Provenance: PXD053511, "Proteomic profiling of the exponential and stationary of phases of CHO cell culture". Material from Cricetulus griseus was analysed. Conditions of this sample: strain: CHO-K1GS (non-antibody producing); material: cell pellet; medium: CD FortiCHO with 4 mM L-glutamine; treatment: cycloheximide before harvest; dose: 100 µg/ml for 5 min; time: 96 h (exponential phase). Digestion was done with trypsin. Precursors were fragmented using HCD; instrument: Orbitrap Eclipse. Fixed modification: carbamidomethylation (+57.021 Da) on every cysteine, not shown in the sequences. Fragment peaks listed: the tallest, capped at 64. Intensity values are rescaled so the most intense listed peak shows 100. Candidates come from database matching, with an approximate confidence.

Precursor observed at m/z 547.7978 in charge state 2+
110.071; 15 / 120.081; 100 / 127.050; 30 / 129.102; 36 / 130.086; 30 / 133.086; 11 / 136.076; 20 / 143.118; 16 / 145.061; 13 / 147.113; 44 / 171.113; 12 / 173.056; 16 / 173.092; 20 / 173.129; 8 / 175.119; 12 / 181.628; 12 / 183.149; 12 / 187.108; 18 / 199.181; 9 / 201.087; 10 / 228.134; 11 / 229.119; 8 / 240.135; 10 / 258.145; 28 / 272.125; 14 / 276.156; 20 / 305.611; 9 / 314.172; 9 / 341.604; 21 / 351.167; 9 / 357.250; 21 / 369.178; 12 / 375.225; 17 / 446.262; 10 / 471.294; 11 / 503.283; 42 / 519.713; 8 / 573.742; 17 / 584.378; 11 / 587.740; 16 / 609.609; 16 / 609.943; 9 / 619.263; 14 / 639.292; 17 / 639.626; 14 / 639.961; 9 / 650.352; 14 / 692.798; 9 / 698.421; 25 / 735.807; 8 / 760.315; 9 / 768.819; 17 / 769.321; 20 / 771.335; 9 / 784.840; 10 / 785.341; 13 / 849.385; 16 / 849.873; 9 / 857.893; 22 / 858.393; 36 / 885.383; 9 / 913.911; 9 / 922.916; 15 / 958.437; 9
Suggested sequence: [Gln->pyro-Glu]-QDGLNLNPLK
Certainty: 90%
Runners-up: none
Chemical formula: C48H79N13O16
Theoretical neutral mass: 1093.5768 Da
Error: +3.9 ppm
Cleavages seen: 5 of 9
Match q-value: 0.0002
Observed mass: 1093.581 Da
Stretches of unproven order: Q1-L4, P8-L9
Assignments:
- y1-H2O, 129.102
- y1-NH3, 130.086
- y1, 147.113
- y3, 357.250
- y4, 471.294
- y5, 584.378
- y6, 698.421